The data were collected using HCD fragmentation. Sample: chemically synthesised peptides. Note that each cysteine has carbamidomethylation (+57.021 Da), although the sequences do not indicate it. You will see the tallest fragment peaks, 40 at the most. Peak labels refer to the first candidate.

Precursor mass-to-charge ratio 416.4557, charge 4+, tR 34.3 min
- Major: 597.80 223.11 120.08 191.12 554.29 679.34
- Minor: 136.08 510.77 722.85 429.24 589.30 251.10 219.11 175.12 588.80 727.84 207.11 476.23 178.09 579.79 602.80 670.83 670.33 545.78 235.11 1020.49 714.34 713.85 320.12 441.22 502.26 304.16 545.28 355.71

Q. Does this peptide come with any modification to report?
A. No, none to report.

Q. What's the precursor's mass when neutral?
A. From (m/z − 1.00728) × 4 we get 1661.794 Da.

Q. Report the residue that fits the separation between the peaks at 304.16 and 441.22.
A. The difference is 137.06, which corresponds to histidine (H), residue mass 137.06.

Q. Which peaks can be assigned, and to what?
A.
ion	m/z
y1 +R	175.12
y2 +E	304.16
y3 +H	441.22
y5^2+ +RI	355.71
y6^2+ +F	429.24
y7^2+ +Y	510.77
y8^2+ +S	554.29
y9^2+ +S	597.80
y10^2+ +Y	679.34
y11^2+ +S	722.85
b2 +AF	219.11
y7-NH3^2+	502.26
y8-H2O^2+	545.28
y8-NH3^2+	545.78
y9-H2O^2+	588.80
y9-NH3^2+	589.30
y10-H2O^2+	670.33
y10-NH3^2+	670.83
y11-H2O^2+	713.85
y11-NH3^2+	714.34
b10-H2O^2+	602.80
a2	191.12
internal FS-CO	207.11
internal SY-CO	223.11
internal FS	235.11
internal SY	251.10
imm. F	120.08
imm. Y	136.08

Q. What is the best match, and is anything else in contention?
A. AFSYSSYFRIHER, secure

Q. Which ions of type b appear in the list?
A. b2.

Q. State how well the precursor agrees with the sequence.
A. Theoretical m/z 416.4560; mass error -0.8 ppm.

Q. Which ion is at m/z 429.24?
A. The signal at m/z 429.24 is annotated y6^2+: the last 6 residues (FRIHER), charge 2+.

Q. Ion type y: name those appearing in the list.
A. y1, y2, y3, y5, y6, y7, y8, y9, y10 and y11.